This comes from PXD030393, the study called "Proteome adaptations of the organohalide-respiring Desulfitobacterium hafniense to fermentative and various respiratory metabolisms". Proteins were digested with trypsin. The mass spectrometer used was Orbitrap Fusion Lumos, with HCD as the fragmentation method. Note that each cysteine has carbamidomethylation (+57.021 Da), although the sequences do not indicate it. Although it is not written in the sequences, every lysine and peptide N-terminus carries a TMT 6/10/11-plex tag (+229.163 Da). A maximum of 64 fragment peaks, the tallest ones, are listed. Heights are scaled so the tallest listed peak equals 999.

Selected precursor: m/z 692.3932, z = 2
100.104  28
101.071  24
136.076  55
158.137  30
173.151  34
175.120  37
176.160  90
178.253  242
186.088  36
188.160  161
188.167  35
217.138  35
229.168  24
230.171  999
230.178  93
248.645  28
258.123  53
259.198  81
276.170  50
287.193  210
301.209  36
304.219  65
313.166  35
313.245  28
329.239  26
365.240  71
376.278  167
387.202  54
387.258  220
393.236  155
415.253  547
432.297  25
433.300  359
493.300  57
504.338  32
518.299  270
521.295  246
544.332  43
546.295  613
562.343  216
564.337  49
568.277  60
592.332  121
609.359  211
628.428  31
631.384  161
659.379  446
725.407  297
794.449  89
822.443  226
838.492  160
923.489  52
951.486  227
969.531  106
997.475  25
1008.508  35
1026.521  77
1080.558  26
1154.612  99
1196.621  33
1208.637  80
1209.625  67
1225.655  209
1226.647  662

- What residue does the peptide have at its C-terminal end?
  Residue: lysine (K).

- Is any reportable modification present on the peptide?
  No, none to report.

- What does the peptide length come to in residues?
  The peptide has 8 residues.

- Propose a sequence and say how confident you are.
  GQMLYEGK (confidence 0.99)

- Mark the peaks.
  y1 = 376.278, y2 = 433.300, y3 = 562.343, y4 = 725.407, y5 = 838.492, y6 = 969.531, b1 = 287.193, b2 = 415.253, b3 = 546.295, b4 = 659.379, b5 = 822.443, b6 = 951.486, b7 = 1008.508, y3-18 = 544.332, y7-17 = 1080.558, a1 = 259.198, a2 = 387.258, a3 = 518.299, a4 = 631.384, a5 = 794.449, a6 = 923.489, Q immonium = 101.071, Y immonium = 136.076, cleaved tag = 230.171